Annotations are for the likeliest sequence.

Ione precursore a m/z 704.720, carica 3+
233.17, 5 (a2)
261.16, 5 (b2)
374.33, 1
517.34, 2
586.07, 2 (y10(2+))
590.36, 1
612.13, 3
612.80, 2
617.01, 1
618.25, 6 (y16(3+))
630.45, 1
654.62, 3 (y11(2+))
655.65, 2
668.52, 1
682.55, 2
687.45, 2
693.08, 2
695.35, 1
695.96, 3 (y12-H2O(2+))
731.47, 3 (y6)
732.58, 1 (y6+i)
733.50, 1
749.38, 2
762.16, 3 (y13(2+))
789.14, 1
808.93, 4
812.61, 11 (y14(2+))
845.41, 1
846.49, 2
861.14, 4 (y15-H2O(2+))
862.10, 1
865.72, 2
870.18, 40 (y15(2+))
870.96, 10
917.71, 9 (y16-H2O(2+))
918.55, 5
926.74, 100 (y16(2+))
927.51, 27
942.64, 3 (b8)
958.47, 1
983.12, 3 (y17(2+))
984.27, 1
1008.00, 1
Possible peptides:
1. FLIDTNTHPQTITILQTR, very high
Mods: none
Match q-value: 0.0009
Neutral mass: 2111.138 Da
Order not fixed by the main ion series: N6-T7, P9-I12, T13-R18

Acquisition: Species in the dataset: Bathymodiolus thermophilus and Bathymodiolus azoricus. Conditions of this sample: material: gill tissue. For digestion, trypsin was used. Fragment m/z values are accurate only to about 0.5.